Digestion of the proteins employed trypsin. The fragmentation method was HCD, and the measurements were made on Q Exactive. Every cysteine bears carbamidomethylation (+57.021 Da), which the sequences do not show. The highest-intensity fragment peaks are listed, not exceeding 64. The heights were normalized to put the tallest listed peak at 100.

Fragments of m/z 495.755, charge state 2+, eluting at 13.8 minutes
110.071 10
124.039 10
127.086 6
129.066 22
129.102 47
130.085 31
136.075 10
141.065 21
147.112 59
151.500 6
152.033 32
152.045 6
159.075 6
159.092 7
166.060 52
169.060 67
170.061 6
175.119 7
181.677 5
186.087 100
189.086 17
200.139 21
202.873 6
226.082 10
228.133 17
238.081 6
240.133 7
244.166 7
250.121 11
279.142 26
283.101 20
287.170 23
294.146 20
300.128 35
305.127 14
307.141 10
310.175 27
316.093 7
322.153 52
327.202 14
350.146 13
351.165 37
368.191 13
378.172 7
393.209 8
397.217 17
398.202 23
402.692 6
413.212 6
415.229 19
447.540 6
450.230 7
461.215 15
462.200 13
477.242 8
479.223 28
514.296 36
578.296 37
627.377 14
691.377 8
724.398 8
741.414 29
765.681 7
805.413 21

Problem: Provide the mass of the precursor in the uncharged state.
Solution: Computed: 989.495 Da. Method: (m/z − 1.00728) × 2.

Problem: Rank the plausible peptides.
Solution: GQNLVQGM[Oxidation]K
Reliability: near certain

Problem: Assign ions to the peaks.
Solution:
  147.112 y1
  294.146 y2
  351.165 y3
  479.223 y4
  578.296 y5
  691.377 y6
  805.413 y7
  186.087 b2
  300.128 b3
  413.212 b4
  129.102 y1-H2O
  130.085 y1-NH3
  287.170 y3-CH4SO
  415.229 y4-CH4SO
  461.215 y4-H2O
  462.200 y4-NH3
  514.296 y5-CH4SO
  627.377 y6-CH4SO
  169.060 b2-NH3
  283.101 b3-NH3
  327.202 int NLV
  170.061 b2-NH3 13C

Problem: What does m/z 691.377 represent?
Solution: The ion y6 gives the peak at m/z 691.377; it corresponds to the last 6 residues (LVQGMK), charge 1+.

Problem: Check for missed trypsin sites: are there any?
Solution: None were missed.